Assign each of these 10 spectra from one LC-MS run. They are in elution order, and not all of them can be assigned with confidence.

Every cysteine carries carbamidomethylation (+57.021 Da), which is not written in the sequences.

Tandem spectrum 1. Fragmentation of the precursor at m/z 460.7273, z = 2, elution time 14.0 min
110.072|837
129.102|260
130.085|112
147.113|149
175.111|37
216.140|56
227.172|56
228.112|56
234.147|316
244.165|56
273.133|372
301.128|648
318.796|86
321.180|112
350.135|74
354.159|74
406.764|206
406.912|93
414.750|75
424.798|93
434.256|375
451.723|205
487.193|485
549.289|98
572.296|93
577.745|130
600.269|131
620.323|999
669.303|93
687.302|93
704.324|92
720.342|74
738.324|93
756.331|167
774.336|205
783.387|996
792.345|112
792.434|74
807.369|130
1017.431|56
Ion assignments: nothing assigned
Shortlist: unidentified
Neutral mass: 919.440 Da

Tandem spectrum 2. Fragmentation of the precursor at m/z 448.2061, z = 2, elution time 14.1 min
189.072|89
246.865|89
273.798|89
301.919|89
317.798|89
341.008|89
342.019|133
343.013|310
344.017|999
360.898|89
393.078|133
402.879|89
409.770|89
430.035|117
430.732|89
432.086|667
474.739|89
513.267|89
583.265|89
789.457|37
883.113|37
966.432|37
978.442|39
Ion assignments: nothing assigned
Shortlist: no peptide assigned
Neutral mass: 894.398 Da

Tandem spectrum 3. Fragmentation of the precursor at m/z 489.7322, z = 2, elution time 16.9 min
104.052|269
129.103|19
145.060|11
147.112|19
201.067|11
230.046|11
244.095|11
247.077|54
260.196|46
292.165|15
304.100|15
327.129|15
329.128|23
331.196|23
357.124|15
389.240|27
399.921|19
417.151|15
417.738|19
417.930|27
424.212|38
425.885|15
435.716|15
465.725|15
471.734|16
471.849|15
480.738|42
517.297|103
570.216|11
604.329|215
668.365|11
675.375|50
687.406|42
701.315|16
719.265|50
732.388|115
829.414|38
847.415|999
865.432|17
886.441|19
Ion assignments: nothing assigned
Shortlist: not identified
Neutral mass: 977.450 Da

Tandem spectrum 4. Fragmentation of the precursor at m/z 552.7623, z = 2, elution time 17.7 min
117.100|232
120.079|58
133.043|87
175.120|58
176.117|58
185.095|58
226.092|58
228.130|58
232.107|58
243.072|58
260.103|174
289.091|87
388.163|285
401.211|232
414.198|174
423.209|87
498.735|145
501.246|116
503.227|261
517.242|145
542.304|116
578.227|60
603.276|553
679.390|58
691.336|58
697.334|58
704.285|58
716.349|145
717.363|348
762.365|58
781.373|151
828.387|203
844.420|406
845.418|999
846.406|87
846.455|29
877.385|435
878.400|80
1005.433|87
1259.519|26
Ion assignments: 175.120 is y1 +R, 578.227 is y4 +ENC, 762.365 is y6 +AL, 877.385 is y7 +D, 1005.433 is y8 +Q, 503.227 is y8²⁺, 228.130 is b2 +VQ, 414.198 is b4 +DA, 133.043 is C(cam) immonium
Shortlist:
* VQDALENCR (0.85)
Modifications: only the fixed ones
Intensity explained: 20%
Neutral mass: 1103.510 Da
Likely interfering peptide: VCQISDPER/2 at m/z 552.26, with 388.163 is b3, 401.211 is y3, 501.246 is b4, 603.276 is y5, 844.420 is y7

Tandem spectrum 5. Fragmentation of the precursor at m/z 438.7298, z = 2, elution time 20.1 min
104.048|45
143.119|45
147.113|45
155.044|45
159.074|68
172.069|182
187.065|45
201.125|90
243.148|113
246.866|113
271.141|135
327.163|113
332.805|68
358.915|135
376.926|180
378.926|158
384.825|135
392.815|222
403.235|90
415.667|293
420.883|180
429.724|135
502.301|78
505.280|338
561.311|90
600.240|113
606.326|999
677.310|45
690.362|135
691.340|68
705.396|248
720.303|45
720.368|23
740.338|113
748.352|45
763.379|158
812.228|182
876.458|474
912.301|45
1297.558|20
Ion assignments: 147.113 is y1 +K, 505.280 is y5, 606.326 is y6 +T, 705.396 is y7 +V, 172.069 is b2 +GN, 271.141 is b3 +V, 155.044 is b2-NH3, 600.240 is b7-NH3, 243.148 is a3, 429.724 is precursor-H2O²⁺, 876.458 is precursor, 201.125 is int. VT
Shortlist:
* GNVTGGMIK (0.40)
Neutral mass: 875.445 Da

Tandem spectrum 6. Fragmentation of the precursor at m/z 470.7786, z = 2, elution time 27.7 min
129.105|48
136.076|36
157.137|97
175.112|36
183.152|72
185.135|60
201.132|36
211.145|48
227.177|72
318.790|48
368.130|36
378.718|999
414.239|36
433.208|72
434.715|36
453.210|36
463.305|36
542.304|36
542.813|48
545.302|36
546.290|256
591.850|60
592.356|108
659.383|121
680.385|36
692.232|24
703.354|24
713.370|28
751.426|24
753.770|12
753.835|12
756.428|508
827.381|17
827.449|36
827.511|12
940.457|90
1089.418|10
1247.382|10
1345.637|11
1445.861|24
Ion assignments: 433.208 is y3 +EER, 546.290 is y4 +L, 659.383 is y5 +I, 756.428 is y6 +P, 378.718 is y6²⁺, 827.449 is y7 +A, 414.239 is y7²⁺, 211.145 is int. PI, 227.177 is int. IL
Shortlist:
* LAPILEER (0.90)
Modifications: none
Intensity explained: 64%
Neutral mass: 939.543 Da

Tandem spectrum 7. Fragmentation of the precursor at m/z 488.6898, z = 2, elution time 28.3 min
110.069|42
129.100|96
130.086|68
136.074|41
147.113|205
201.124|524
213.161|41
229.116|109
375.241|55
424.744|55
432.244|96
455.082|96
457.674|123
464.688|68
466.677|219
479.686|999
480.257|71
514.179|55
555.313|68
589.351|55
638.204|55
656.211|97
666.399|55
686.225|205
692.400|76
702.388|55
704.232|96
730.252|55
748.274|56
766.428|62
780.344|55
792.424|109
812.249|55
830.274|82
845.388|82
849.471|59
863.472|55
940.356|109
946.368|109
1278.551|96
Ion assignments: nothing assigned
Shortlist: not identified
Neutral mass: 975.365 Da

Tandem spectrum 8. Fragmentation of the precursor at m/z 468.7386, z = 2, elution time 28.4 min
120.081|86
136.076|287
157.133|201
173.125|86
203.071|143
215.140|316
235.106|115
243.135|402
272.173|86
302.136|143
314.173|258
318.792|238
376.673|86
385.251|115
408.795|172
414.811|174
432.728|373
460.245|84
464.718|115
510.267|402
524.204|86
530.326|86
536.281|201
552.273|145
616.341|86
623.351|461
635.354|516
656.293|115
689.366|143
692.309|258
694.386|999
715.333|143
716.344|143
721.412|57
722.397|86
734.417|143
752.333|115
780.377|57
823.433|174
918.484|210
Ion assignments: nothing assigned
Shortlist: no reliable match
Neutral mass: 935.463 Da

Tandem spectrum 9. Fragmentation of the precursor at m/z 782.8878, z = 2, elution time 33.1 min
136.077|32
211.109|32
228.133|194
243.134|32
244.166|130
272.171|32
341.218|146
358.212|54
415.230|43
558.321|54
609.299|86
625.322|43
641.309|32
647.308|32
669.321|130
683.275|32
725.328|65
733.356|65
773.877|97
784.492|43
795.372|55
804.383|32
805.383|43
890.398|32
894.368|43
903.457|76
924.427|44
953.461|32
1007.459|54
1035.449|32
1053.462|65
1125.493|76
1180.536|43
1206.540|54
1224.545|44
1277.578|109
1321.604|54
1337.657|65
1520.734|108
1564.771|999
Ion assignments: 1224.545 is y12, 1337.657 is y13 +I, 669.321 is y13²⁺, 733.356 is y14²⁺ +Q, 228.133 is b2 +VQ, 341.218 is b3 +I, 1206.540 is b12, 1277.578 is b13 +A, 211.109 is b2-NH3, 773.877 is precursor-H2O²⁺, 1564.771 is precursor
Shortlist:
* VQISTSPM[Oxidation]SGSDALR (0.40)
Neutral mass: 1563.761 Da

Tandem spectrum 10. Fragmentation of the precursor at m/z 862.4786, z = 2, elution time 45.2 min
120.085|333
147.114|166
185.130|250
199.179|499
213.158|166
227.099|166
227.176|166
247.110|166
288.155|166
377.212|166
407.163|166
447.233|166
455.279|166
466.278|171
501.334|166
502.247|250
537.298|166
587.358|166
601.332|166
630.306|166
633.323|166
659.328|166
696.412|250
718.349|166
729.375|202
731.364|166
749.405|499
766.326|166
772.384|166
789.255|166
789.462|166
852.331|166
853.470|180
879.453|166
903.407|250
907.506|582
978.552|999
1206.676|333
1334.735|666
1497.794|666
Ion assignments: 147.114 is y1 +K, 978.552 is y9, 1206.676 is y11 +DL, 1334.735 is y13 +GA, 1497.794 is y14 +Y, 749.405 is y14²⁺, 227.176 is b2 +II, 633.323 is b6, 199.179 is a2, 853.470 is precursor-H2O²⁺, 185.130 is int. LA
Shortlist:
* IIYGADLASFLQTLAK (0.65)
Neutral mass: 1722.943 Da

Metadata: The biological source of the sample is Actinidia chinensis. Sample details: material: extracellular vesicles from pollen; treatment: germinated pollen; medium: germination medium (10% sucrose, boric acid, calcium nitrate). Protein digestion was performed with trypsin. Measurements were performed with TripleTOF 6600 as the instrument.